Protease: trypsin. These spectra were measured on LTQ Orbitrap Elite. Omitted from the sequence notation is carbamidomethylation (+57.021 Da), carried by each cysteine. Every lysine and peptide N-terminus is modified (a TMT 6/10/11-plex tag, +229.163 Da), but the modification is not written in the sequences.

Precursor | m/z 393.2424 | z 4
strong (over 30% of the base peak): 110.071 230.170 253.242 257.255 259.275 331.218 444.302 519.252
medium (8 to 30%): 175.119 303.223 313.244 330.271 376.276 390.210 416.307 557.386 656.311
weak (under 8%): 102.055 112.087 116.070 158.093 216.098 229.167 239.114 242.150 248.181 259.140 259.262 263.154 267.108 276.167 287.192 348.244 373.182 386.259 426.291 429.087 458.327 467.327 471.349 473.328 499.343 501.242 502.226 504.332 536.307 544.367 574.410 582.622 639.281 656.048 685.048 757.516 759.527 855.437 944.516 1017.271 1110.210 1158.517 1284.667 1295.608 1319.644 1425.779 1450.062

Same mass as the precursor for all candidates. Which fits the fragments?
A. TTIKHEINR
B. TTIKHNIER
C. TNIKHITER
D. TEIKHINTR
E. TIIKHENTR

E, that is, TIIKHENTR. Matched b and y ions stand at 2 for A, 2 for B, 2 for C, 4 for D and 8 for E.

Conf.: confident
Peaks accounted for: y_1 (175.119), y_2 (276.167), y_3 (390.210), y_4 (519.252), y_5 (656.311), b_1 (331.218), b_2 (444.302), b_3 (557.386), y_1-NH3 (158.093), y_2-NH3 (259.140), y_3-NH3 (373.182), y_4-H2O (501.242), y_4-NH3 (502.226), y_5-NH3 (639.281), b_2-H2O (426.291), a_1 (303.223), a_2 (416.307), internal NT (216.098), internal HE-CO (239.114), internal HE (267.108), internal IK (471.349), Imm-E (102.055), Imm-H (110.071), Imm-R-NH3 (112.087), whole tag (230.170)